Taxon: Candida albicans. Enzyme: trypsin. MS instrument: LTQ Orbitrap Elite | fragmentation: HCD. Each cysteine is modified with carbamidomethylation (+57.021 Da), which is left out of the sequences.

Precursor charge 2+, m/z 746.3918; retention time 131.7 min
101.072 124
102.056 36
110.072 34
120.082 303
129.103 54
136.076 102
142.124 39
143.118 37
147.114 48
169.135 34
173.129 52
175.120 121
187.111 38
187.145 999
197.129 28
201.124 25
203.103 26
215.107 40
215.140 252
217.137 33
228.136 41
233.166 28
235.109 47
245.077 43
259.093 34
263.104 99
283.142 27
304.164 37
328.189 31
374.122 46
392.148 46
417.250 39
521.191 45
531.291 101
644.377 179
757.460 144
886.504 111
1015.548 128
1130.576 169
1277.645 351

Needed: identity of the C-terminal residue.
Arginine, symbol R.

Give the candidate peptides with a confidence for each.
TIFDEEILNLER - firm, 99%

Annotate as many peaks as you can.
102.056 [immonium E], 120.082 [immonium F], 175.120 [y1], 187.145 [a2], 197.129 [b2-H2O], 215.140 [b2], 228.136 [int. LN], 235.109 [int. FD-CO], 245.077 [int. DE], 259.093 [int. EE], 263.104 [int. FD], 304.164 [y2], 374.122 [int. DEE], 392.148 [int. FDE], 417.250 [y3], 521.191 [int. FDEE], 531.291 [y4], 644.377 [y5], 757.460 [y6], 886.504 [y7], 1015.548 [y8], 1130.576 [y9], 1277.645 [y10]

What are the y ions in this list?
y1, y2, y3, y4, y5, y6, y7, y8, y9 and y10.

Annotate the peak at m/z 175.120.
The peak at m/z 175.120 belongs to y1, i.e. the last residue (R), charge 1+.